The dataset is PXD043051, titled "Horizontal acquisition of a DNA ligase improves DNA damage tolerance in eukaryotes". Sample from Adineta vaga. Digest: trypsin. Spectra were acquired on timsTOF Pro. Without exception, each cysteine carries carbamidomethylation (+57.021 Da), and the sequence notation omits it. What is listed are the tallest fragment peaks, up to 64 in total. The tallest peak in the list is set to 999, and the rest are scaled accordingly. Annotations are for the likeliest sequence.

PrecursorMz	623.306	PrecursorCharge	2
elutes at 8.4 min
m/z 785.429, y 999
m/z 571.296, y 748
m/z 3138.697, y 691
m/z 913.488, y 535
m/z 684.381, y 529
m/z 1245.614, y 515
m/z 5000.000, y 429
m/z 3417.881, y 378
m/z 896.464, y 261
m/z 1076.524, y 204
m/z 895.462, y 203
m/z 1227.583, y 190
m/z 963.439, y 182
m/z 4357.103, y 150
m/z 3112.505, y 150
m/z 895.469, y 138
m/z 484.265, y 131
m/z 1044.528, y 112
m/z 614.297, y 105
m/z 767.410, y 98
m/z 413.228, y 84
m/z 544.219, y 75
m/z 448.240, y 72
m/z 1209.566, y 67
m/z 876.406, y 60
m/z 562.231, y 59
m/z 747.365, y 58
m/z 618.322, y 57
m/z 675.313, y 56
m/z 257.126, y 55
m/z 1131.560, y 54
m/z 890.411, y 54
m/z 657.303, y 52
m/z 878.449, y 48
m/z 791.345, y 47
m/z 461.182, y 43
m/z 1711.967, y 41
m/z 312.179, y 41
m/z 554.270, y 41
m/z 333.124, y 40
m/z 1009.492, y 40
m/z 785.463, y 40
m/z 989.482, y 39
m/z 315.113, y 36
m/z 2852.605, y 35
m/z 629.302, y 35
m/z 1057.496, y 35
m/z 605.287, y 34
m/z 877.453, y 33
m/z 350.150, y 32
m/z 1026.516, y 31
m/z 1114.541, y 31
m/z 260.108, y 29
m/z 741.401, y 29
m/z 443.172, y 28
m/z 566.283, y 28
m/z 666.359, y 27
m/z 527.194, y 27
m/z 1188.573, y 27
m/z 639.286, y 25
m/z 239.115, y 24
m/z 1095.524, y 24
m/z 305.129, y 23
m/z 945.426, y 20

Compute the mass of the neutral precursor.
Take the m/z, subtract 1.00728, multiply what remains by 2, and you get 1244.597 Da.

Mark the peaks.
312.18 y2; 413.23 y3; 484.27 y4; 571.30 y5; 684.38 y6; 785.43 y7; 913.49 y8; 1044.53 y9; 1131.56 y10; 566.28 y10^2+; 1188.57 y11; 333.12 b4; 461.18 b5; 562.23 b6; 675.31 b7; 554.27 y5-NH3; 896.46 y8-NH3; 448.24 y8-H2O^2+; 1026.52 y9-H2O; 1114.54 y10-NH3; 315.11 b4-H2O; 443.17 b5-H2O; 544.22 b6-H2O; 657.30 b7-H2O; 305.13 a4; 614.30 precursor-H2O^2+; 239.12 internal-TH; 260.11 internal-MQ

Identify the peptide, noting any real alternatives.
1. GGSMQTISATHR (0.99)
Apparently also in the isolation window: AVLSEEGEERK, 2+, precursor 623.82. Ions: 618.32 y5; 747.37 y6; 876.41 y7; 963.44 y8; 1076.52 y9